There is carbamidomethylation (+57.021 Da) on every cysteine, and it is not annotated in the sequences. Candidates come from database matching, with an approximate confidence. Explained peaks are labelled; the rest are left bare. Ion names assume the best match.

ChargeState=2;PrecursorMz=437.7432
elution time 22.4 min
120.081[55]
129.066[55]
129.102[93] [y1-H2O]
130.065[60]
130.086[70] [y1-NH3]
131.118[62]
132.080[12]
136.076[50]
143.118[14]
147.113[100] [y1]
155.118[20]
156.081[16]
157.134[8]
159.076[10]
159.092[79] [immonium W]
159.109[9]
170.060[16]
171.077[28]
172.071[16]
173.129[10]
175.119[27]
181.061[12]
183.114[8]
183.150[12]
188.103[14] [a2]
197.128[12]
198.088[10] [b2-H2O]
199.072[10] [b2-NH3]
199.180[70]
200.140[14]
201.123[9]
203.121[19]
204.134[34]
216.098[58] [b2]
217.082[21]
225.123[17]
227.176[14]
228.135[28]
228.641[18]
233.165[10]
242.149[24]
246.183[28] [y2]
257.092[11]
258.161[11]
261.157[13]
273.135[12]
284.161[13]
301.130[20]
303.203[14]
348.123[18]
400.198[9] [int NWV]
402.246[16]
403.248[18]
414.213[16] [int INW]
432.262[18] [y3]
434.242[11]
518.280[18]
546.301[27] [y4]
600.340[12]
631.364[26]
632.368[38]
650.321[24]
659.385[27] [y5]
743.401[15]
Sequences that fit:
- TNINWVK (99%)
Modified residues: none
Formula: C40H63N11O11
Calculated mass: 873.4709 Da
Backbone bonds with an ion: 5 of 6
Measured neutral mass: 873.472 Da
Residues the ladder does not order: T1-N2

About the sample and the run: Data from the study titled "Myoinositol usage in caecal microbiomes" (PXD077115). Sample: Gallus gallus. The study asks how gut bacteria of laying hens use myo-inositol, using anaerobic enrichment cultures from ileal and caecal digesta of three hens grown in minimal medium without myo-inositol, with unlabelled myo-inositol or with 13C-labelled myo-inositol. Cultures were sampled over a 36 h time course for metaproteomics with protein stable-isotope probing and 13C-NMR metabolomics. Conditions of this sample: material: enrichment culture cell pellet from caecal digesta; treatment: 13C-labelled myo-inositol, 1 mM; dose: 1 mM; time: 8 hour incubation; medium: anaerobic minimal medium, 39 °C. Enzyme: trypsin. Precursors were fragmented using HCD; instrument: Q Exactive HF.